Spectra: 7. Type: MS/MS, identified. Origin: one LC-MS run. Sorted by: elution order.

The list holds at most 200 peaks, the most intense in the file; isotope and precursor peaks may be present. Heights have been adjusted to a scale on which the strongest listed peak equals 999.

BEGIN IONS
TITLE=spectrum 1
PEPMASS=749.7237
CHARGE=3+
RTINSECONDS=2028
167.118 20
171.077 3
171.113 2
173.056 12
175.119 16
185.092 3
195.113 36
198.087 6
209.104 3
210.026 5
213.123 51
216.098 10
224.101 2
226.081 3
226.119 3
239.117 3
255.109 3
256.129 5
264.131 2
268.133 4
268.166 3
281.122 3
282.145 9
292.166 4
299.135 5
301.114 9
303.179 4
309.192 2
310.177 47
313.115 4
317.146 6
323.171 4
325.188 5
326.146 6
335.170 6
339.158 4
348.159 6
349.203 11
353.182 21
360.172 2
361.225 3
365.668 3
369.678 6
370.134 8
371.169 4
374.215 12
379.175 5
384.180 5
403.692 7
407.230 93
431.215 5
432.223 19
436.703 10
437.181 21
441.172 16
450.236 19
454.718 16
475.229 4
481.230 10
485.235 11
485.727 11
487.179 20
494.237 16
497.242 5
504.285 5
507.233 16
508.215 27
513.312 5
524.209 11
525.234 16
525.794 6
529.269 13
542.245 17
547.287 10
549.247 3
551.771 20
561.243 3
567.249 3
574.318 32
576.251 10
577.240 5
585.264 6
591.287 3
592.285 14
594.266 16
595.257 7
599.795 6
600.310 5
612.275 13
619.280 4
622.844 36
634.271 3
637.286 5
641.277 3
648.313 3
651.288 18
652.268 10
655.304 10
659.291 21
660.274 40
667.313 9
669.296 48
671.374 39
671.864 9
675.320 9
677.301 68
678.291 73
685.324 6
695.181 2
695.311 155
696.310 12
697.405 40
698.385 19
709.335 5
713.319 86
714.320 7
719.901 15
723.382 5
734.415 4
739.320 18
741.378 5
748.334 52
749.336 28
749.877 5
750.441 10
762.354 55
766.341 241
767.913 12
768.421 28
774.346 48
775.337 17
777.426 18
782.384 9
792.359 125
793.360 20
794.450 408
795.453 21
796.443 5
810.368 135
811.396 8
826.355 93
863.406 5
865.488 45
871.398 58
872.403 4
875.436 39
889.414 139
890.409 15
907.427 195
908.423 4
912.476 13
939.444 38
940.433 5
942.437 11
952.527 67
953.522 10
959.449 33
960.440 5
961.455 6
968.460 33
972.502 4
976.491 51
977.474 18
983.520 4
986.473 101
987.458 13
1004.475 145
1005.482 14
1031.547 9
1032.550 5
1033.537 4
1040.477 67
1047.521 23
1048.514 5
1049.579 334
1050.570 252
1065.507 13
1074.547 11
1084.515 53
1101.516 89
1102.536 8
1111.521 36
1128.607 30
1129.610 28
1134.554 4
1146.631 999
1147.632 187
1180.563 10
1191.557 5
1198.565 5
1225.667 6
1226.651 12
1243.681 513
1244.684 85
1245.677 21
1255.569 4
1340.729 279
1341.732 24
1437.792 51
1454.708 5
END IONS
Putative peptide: QSTHASTPPPPPPSAPPSGPALR [almost certain]
Modifications: none | Error: +2.2 ppm | Bond coverage: 16 of 22 | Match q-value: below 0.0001
Ions assigned: int PP-CO 167.118, y1 175.119, int PS 185.092, int PP 195.113, b2-H2O 198.087, int HA 209.104, b2 216.098, int GPA 226.119, int PSA 256.129, int PPS 282.145, y6-NH3²⁺ 292.166, b3-H2O 299.135, b3 317.146, int STH 326.146, b7-H2O²⁺ 348.159, y7²⁺ 349.203, int PPSA 353.182, b4-NH3 437.181, int PPPSA 450.236, b10-NH3²⁺ 494.237, b5-H2O 507.233, b5-NH3 508.215, y5 513.312, b5 525.234, int PPPPSA 547.287, b12-NH3²⁺ 591.287, b6-H2O 594.266, b6-NH3 595.257, b12²⁺ 599.795, b6 612.275, b13²⁺ 648.313, a7 685.324, b7-H2O 695.311, b7-H2O iso1 696.310, y7 697.405, b7 713.319, b7 iso1 714.320, y16²⁺ 767.913, y8-NH3 777.426, a8 782.384, b8-H2O 792.359, b8-H2O iso1 793.360, y8 794.450, y8 iso1 795.453, b8 810.368, y9 865.488, b9-H2O 889.414, b9 907.427, b9 iso1 908.423, y10 952.527, y10 iso1 953.522, a10 976.491, b10-H2O 986.473, b10-NH3 987.458, b10 1004.475, b10 iso1 1005.482, y11-H2O 1031.547, y11-H2O iso1 1032.550, y11 1049.579, b11-NH3 1084.515, b11 1101.516, y12-H2O 1128.607, y12-H2O iso1 1129.610, y12 1146.631, y12 iso1 1147.632, b12-H2O 1180.563, b12 1198.565, y13-H2O 1225.667, y13-NH3 1226.651, y13 1243.681, y13 iso1 1244.684, y13 iso2 1245.677, y14 1340.729, y14 iso1 1341.732, y15 1437.792
Probably co-isolated: DGAGSATLSM(ox)AM(ox)AGAR/2 at m/z 749.83, with b2 173.056, b4 301.114, y3 303.179, y4 374.215, y6 592.285, y7 739.320, y8 826.355, y9 939.444, y11 1111.521, y13 1255.569

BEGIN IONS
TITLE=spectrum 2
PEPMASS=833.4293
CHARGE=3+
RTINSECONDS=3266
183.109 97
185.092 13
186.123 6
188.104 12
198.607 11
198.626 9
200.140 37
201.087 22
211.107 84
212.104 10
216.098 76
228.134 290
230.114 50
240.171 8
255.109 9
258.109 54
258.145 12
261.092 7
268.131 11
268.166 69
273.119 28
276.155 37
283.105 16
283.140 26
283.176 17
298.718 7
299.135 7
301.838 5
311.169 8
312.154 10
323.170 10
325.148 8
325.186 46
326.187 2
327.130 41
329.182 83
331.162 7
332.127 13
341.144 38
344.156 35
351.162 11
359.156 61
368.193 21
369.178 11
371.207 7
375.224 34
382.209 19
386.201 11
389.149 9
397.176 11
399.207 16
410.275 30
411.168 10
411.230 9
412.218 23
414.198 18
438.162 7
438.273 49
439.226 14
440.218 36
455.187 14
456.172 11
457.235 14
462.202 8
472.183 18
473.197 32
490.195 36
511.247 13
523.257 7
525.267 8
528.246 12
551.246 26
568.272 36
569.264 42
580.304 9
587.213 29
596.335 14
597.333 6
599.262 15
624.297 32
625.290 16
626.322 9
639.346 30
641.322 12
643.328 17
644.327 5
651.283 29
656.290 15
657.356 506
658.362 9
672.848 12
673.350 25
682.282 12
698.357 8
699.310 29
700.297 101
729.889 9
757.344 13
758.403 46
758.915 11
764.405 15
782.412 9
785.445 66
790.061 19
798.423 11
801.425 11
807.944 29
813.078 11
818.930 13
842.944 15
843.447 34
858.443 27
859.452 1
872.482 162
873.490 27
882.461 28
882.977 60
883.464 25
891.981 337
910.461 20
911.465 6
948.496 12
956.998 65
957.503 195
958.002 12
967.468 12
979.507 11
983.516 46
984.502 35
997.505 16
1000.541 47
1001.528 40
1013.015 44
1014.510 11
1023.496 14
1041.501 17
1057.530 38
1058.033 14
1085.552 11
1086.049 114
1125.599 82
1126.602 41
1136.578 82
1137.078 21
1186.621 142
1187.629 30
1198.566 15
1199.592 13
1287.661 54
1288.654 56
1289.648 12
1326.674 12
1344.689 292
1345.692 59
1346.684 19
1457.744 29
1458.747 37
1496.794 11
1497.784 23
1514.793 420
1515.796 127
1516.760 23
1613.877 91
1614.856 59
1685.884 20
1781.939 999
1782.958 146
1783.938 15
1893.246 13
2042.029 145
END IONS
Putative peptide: LNTGAEMPAVGLGTWQSKPGQVEK [almost certain]
Modifications: none | Error: +1.0 ppm | Bond coverage: 17 of 23 | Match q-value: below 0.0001
Ions assigned: int NT-CO 188.104, a2 200.140, int AE 201.087, b2-NH3 211.107, int TGA-H2O 212.104, int NT 216.098, b2 228.134, int TGA 230.114, int NTG-H2O 255.109, int GAE 258.109, y2-H2O 258.145, int EM 261.092, int PAV 268.166, int NTG 273.119, y2 276.155, int PGQ 283.140, int KPG 283.176, b3-H2O 311.169, b3-NH3 312.154, int PAVG 325.186, int PAVG iso1 326.187, b3 329.182, int AEM 332.127, int NTGA 344.156, int TGAE 359.156, b4-H2O 368.193, b4-NH3 369.178, y3 375.224, int PGQV 382.209, b4 386.201, int GAEM 389.149, int MPAV 399.207, int GQVE 414.198, int PAVGL 438.273, b5-H2O 439.226, b5-NH3 440.218, b5 457.235, int PGQVE 511.247, b6-H2O 568.272, y6-H2O 639.346, y6 657.356, y6 iso1 658.362, y12²⁺ 672.848, b7-H2O 699.310, b7-NH3 700.297, y7 785.445, y15-H2O²⁺ 798.423, y8 872.482, y8 iso1 873.490, y18²⁺ 956.998, y9-NH3 983.516, y9 1000.541, y19-NH3²⁺ 1013.015, b11-H2O 1023.496, b11 1041.501, y21²⁺ 1085.552, b12-H2O 1136.578, y10 1186.621, y10 iso1 1187.629, y11 1287.661, y11 iso1 1288.654, y11 iso2 1289.648, y12-H2O 1326.674, y12 1344.689, y12 iso1 1345.692, y12 iso2 1346.684, y14-H2O 1496.794, y14 1514.793, y14 iso1 1515.796, y17 1781.939, y19 2042.029

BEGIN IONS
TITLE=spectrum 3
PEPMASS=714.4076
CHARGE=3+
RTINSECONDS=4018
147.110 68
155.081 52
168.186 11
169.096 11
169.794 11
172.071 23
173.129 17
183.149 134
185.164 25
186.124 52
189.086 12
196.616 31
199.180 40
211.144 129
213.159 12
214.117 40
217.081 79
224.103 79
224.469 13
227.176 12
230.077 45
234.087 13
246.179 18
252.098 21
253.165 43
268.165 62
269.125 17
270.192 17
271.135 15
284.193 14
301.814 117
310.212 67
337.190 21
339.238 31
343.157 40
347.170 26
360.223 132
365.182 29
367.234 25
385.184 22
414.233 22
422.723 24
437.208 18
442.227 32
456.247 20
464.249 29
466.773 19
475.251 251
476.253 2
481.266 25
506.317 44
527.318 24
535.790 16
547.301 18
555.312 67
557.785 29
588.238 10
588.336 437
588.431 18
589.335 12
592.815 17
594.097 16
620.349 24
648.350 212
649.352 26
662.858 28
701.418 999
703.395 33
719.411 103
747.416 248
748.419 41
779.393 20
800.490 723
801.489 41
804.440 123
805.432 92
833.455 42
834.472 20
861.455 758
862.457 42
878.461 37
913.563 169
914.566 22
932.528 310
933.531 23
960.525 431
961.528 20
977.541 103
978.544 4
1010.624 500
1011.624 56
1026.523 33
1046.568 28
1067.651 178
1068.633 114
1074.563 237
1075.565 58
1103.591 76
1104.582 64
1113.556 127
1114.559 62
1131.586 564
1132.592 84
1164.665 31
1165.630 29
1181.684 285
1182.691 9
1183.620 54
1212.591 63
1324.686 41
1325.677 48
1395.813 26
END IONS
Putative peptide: IRYNTVGGVNGPLVILDNVK [almost certain]
Modifications: none | Error: +0.2 ppm | Bond coverage: 17 of 19 | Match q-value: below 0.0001
Ions assigned: y1 147.110, int GP 155.081, int NG 172.071, int PL-CO 183.149, int LV-CO 185.164, int VN-CO 186.124, int IL-CO 199.180, int PL 211.144, int LV 213.159, int VN 214.117, int IL 227.176, int DN 230.077, y2 246.179, b2-NH3 253.165, int GPL 268.165, int NGP 269.125, b2 270.192, int PLV 310.212, y3 360.223, int GPLV 367.234, b8-NH3²⁺ 422.723, int LDNV 442.227, int ILDN 456.247, y4 475.251, y4 iso1 476.253, b4 547.301, b11-NH3²⁺ 557.785, y5 588.336, y5 iso1 589.335, a5 620.349, b5 648.350, b5 iso1 649.352, b13-NH3²⁺ 662.858, y6 701.418, b6 747.416, b6 iso1 748.419, y7 800.490, y7 iso1 801.489, b7 804.440, b8 861.455, b8 iso1 862.457, y8 913.563, y8 iso1 914.566, a9 932.528, a9 iso1 933.531, b9 960.525, b9 iso1 961.528, y9 1010.624, y9 iso1 1011.624, a10 1046.568, y10 1067.651, b10 1074.563, b10 iso1 1075.565, a11 1103.591, b11-H2O 1113.556, b11-H2O iso1 1114.559, b11 1131.586, b11 iso1 1132.592, y11-NH3 1164.665, y11 1181.684, y11 iso1 1182.691, b13-NH3 1324.686

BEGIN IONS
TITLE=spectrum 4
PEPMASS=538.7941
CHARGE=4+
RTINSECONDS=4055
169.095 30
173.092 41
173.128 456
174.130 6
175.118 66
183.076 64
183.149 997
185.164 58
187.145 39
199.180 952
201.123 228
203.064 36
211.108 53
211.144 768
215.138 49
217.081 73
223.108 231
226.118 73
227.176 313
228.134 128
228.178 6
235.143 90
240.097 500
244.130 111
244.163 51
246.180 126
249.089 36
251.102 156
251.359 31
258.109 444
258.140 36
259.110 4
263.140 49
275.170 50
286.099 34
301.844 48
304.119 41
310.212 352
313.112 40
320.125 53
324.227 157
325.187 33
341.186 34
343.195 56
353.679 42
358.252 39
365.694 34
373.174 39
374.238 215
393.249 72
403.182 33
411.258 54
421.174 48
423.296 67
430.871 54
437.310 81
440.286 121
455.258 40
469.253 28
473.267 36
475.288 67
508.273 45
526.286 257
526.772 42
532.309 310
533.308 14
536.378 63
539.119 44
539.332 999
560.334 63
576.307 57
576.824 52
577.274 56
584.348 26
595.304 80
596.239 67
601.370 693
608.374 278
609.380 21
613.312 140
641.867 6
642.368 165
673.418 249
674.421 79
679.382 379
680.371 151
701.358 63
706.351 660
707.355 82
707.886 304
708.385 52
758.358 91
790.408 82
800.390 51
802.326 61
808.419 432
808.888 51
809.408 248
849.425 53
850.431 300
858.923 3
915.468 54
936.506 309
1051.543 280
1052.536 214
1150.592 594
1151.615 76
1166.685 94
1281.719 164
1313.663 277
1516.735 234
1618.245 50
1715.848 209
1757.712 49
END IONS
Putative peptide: LLPIVTDSYVDKEFGTGAVK [almost certain]
Modifications: none | Error: +0.4 ppm | Bond coverage: 16 of 19 | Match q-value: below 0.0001
Ions assigned: a2 199.180, b2 227.176, int GAV 228.134, b2 iso1 228.178, y2 246.180, y6-NH3²⁺ 258.140, int PIV 310.212, b3 324.227, int VDK 343.195, y4 374.238, int VTDS 403.182, int PIVT 411.258, int LPIV 423.296, b4 437.310, y5 475.288, int PIVTD 526.286, y6 532.309, y6 iso1 533.308, b5 536.378, int PIVTDS 613.312, y7 679.382, y19³⁺ 680.371, y14²⁺ 758.358, y8-H2O 790.408, y15-NH3²⁺ 800.390, y8 808.419, y15²⁺ 808.888, y16-H2O²⁺ 849.425, y9 936.506, y10 1051.543, y11 1150.592, y12 1313.663, y16 1715.848

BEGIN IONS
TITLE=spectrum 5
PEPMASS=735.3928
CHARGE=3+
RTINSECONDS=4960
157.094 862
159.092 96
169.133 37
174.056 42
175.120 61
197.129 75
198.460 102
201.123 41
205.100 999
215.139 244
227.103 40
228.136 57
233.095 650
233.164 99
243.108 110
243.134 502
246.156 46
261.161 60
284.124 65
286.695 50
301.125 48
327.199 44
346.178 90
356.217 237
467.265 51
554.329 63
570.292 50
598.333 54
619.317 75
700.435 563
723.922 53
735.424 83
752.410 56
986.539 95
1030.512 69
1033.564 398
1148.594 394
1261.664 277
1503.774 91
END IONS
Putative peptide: TMLELLNQLDGFEPTKNIK [highly likely]
Modifications: none | Error: +0.3 ppm | Bond coverage: 7 of 18 | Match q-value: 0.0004
Ions assigned: a2 205.100, int LE-CO 215.139, int EP 227.103, int LN 228.136, b2 233.095, int NQ 243.108, int LE 243.134, int PTK 327.199, b3 346.178, int LEL 356.217, int PTKNI 554.329, b5-H2O 570.292, y6 700.435, y17²⁺ 986.539, y9 1033.564, y10 1148.594, y11 1261.664, y13 1503.774

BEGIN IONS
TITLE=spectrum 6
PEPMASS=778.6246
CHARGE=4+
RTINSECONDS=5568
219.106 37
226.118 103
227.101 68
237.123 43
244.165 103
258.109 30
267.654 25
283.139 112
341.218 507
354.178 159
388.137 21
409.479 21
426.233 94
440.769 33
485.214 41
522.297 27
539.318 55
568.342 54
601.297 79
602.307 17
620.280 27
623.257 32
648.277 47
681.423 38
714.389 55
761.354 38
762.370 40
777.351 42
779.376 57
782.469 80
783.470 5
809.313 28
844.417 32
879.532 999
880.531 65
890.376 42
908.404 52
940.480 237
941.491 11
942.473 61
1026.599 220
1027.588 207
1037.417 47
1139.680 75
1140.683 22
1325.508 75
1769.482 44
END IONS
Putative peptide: AFEQM(ox)EGVEC(cam)GAPQGAMYLFPTINLPPK [highly likely]
Modifications: oxidation on M5 and carbamidomethylation on C10 | Error: +4.5 ppm | Bond coverage: 12 of 27 | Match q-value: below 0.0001
Ions assigned: int PQ 226.118, y2 244.165, int EQ 258.109, int PQG 283.139, y3 341.218, int GAPQ 354.178, int PTIN 426.233, int PQGAM 485.214, int PTINL 539.318, y5 568.342, b5 623.257, int PQGAMY 648.277, y6 681.423, y7 782.469, y7 iso1 783.470, b7 809.313, y8 879.532, y8 iso1 880.531, b8-H2O 890.376, y9 1026.599, b9 1037.417, y10 1139.680, y10 iso1 1140.683, b12 1325.508

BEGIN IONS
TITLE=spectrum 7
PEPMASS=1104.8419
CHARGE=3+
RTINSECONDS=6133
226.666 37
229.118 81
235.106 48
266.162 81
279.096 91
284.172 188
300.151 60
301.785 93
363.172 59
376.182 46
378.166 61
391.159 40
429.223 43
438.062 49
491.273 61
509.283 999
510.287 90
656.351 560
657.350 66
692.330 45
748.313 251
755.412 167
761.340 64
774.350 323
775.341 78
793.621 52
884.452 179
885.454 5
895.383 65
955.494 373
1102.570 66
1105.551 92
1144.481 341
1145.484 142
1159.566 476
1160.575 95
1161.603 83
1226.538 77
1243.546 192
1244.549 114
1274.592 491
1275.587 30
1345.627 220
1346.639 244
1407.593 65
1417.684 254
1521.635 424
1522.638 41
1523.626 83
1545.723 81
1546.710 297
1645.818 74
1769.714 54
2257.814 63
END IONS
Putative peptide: LGLGGGGDM(ox)PGSEVYDFVEAADGFAEVFPQHK [highly likely]
Modifications: oxidation on M9 | Error: -1.3 ppm | Bond coverage: 15 of 31 | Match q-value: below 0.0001
Ions assigned: int EV 229.118, int YD 279.096, y2 284.172, int VEA 300.151, int PQH 363.172, int FVE 376.182, int ADGF 391.159, y4 509.283, y4 iso1 510.287, y5 656.351, y5 iso1 657.350, y6 755.412, b9 774.350, y7 884.452, y7 iso1 885.454, y8 955.494, y9 1102.570, b13 1144.481, b13 iso1 1145.484, y10 1159.566, y10 iso1 1160.575, b14 1243.546, b14 iso1 1244.549, y11 1274.592, y11 iso1 1275.587, y12 1345.627, y12 iso1 1346.639, b16 1521.635, b16 iso1 1522.638, y14 1545.723

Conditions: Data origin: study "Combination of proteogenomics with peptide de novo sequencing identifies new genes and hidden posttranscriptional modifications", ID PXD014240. The sample comes from Sordaria macrospora. Sample details: strain: R19027 (wild type); genotype: wild type; genome: PRJNA391581; material: mycelium; time: 7 days; medium: BMM liquid medium; method: trypsin digestion, pH 8. The proteins underwent trypsin digestion.